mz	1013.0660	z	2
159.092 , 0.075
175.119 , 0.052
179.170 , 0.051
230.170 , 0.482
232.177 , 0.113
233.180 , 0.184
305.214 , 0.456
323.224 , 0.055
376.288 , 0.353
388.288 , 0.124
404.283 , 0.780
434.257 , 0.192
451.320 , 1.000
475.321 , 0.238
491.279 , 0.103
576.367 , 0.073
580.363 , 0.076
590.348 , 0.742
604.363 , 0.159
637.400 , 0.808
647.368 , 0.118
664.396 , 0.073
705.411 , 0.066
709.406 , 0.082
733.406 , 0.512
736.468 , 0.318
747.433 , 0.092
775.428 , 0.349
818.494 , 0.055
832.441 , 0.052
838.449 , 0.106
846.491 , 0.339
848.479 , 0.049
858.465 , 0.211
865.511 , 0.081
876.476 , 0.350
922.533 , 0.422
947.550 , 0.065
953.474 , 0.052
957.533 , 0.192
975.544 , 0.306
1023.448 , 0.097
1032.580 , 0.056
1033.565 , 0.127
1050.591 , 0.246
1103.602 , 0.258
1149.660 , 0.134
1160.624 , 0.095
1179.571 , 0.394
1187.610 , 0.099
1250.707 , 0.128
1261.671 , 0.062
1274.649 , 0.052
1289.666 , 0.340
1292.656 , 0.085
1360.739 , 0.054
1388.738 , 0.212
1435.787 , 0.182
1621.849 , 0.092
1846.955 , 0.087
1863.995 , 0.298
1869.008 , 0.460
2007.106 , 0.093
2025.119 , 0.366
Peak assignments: 159.09 -> immonium W, 305.21 -> whole tag, 376.29 -> a1, 404.28 -> b1, 451.32 -> y1, 475.32 -> b2, 590.35 -> b3, 637.40 -> y2, 647.37 -> b4, 736.47 -> y3, 747.43 -> a5, 775.43 -> b5, 848.48 -> y4-17, 858.47 -> b6-18, 865.51 -> y4, 876.48 -> b6, 922.53 -> y5, 947.55 -> a7, 957.53 -> b7-18, 975.54 -> b7, 1032.58 -> y6-18, 1033.57 -> y6-17, 1050.59 -> y6, 1103.60 -> b8, 1149.66 -> y7, 1160.62 -> b9, 1250.71 -> y8, 1261.67 -> a10, 1289.67 -> b10, 1360.74 -> a11, 1388.74 -> b11, 1435.79 -> y10, 1621.85 -> y12, 2025.12 -> precursor
Potential peptides:
  [TMTpro]-VADGQTVQGEVWK[TMTpro] | secure
Formula: C78[13C]14H147N19[15N]4O27; Calculated monoisotopic mass: 2024.1188 Da; Error: -0.7 ppm; Explained intensity: 67%; Cleavages seen: 12 of 12; From protein: Threonine--tRNA ligase 2, cytoplasmic (TARS3, A2RTX5); Position in protein: 166-178; Organism: Homo sapiens; Precursor neutral mass: 2024.117 Da; Order not shown by the fragments: none

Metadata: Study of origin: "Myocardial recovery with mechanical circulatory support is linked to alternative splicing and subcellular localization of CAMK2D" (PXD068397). The specimen is from Homo sapiens. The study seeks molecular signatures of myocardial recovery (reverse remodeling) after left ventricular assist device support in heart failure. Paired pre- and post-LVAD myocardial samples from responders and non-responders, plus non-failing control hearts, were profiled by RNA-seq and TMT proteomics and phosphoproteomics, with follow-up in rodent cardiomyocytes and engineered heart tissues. The digest was prepared with trypsin. Measured on Q Exactive HF-X. Charge deconvolution was applied to those fragments whose charge was readable.